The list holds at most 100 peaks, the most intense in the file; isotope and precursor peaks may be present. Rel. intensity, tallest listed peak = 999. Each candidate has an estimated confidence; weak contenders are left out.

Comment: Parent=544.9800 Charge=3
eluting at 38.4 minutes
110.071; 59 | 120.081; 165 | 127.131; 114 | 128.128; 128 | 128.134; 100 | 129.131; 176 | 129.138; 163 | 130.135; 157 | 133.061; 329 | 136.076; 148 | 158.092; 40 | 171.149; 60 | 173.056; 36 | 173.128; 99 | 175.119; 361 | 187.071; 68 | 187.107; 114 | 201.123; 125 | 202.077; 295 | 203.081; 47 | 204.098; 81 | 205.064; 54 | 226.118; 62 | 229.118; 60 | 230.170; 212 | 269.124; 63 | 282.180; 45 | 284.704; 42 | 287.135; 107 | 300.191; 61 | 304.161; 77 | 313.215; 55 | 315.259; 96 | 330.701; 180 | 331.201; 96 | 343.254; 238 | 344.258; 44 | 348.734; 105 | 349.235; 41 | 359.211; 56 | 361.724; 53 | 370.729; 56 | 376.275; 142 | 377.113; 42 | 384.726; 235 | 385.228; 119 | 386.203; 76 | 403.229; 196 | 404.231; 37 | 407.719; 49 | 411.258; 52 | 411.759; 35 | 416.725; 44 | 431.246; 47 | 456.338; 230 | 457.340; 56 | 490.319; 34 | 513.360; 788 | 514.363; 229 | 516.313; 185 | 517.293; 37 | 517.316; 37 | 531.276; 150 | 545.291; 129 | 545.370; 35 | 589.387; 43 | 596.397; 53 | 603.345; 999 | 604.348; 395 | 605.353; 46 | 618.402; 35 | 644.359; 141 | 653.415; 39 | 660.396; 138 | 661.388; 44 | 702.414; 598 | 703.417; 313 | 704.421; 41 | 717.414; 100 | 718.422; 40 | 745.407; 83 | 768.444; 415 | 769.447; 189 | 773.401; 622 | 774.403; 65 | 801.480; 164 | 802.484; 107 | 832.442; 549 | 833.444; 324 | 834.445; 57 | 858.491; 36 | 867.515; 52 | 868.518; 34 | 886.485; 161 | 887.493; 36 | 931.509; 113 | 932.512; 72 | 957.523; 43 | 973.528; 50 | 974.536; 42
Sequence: (+229.16)-ILGM(+15.99)GDVVSLVER, confident
Modified residues: a TMT 6/10/11-plex tag on the N-terminus and oxidation on M4
Chemical formula: C68[13C]4H126N17[15N]O22S
Calculated monoisotopic mass: 1631.9119 Da
Precursor error: +3.8 ppm
Neutral mass: 1631.918 Da
Peaks accounted for:
y1: 175.119
y2: 304.161
y3: 403.229
y4: 516.313
y5: 603.345
y6: 702.414
y7: 801.480
y9: 973.528
b1: 343.254
b2: 456.338
b3: 513.360
b4: 660.396
b5: 717.414
b6: 832.442
b7: 931.509
y1-NH3: 158.092
y2-NH3: 287.135
y3-NH3: 386.203
b4-CH4SO: 596.397
b5-CH4SO: 653.415
b6-CH4SO: 768.444
b7-CH4SO: 867.515
a1: 315.259
int GD: 173.056
int SL-CO: 173.128
int VS: 187.107
int SL: 201.123
int GM(+15.99): 205.064
int VE: 229.118
int VSL-H2O: 282.180
int VSL: 300.191
int GM(+15.99)GD: 377.113
whole tag: 230.170
reporter ion: 127.131
reporter ion: 128.128
reporter ion: 128.134
reporter ion: 129.131
reporter ion: 129.138
reporter ion: 130.135
b1 isotope: 344.258
y3 isotope: 404.231
b2 isotope: 457.340
b3 isotope: 514.363
y4 isotope: 517.316
y5 isotope: 604.348
y5 2nd isotope: 605.353
y6 isotope: 703.417
y6 2nd isotope: 704.421
b5 isotope: 718.422
b6-CH4SO isotope: 769.447
y7 isotope: 802.484
b6 isotope: 833.444
b6 2nd isotope: 834.445
b7-CH4SO isotope: 868.518
b7 isotope: 932.512
y9 isotope: 974.536

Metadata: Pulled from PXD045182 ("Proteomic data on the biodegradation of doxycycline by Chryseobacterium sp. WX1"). The sample originates from Chryseobacterium sp. P567. Cells lysed in 8 M urea/1% SDS with sonication, BCA quantified, reduced, alkylated, digested; peptides TMT-labelled, pooled, fractionated by high-pH C18 UPLC; fractions analysed on Orbitrap Exploris 480. Recorded for this sample: strain: WX1; material: cells; time: 24 h; medium: doxycycline degradation medium. The digesting enzyme was trypsin. The instrument was Orbitrap Exploris 480, and the fragmentation method was HCD.